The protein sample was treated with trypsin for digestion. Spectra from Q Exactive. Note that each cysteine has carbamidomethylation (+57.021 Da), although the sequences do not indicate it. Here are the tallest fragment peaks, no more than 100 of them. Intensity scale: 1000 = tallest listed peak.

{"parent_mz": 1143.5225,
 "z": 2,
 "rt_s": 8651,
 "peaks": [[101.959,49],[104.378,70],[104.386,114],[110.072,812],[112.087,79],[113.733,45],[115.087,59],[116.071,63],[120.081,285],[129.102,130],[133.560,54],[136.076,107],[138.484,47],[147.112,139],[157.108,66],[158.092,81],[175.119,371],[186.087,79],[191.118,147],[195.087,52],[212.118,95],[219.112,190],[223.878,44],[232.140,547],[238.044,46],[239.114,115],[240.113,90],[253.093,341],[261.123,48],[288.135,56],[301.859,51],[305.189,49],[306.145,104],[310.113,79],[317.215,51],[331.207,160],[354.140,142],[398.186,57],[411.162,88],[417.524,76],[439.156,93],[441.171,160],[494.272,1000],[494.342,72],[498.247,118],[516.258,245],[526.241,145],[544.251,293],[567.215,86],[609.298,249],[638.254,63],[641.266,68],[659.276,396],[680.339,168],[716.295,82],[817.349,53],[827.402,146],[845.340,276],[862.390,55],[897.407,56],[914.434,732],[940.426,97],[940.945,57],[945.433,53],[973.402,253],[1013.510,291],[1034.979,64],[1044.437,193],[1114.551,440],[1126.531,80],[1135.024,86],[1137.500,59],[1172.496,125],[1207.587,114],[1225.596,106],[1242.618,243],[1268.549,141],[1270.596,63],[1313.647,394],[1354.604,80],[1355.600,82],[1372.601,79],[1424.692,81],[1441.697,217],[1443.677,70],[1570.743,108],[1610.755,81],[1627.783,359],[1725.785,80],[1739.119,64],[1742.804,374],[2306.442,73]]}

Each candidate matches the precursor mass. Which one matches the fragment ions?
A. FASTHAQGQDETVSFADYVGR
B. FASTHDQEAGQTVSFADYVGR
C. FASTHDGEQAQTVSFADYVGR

C, peptide FASTHDGEQAQTVSFADYVGR.

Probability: 99%
Identified fragments:
  110.072 imm(H)
  112.087 imm(R-NH3)
  120.081 imm(F)
  136.076 imm(Y)
  157.108 y1-H2O
  158.092 y1-NH3
  175.119 y1
  191.118 a2
  219.112 b2
  232.140 y2
  239.114 internal TH
  253.093 internal HD
  288.135 b3-H2O
  306.145 b3
  310.113 internal HDG
  331.207 y3
  354.140 internal THD
  411.162 internal THDG
  439.156 internal HDGE
  441.171 internal STHD
  494.272 y4
  516.258 a5
  526.241 b5-H2O
  544.251 b5
  609.298 y5
  641.266 b6-H2O
  659.276 b6
  680.339 y6
  716.295 b7
  817.349 a8
  827.402 y7
  845.340 b8
  897.407 y8-NH3
  914.434 y8
  940.426 y17 2+
  973.402 b9
  1013.510 y9
  1044.437 b10
  1114.551 y10
  1172.496 b11
  1242.618 y11
  1313.647 y12
  1354.604 b13-H2O
  1355.600 b13-H2O isotope
  1372.601 b13
  1424.692 y13-NH3
  1441.697 y13
  1570.743 y14
  1610.755 y15-NH3
  1627.783 y15
  1742.804 y16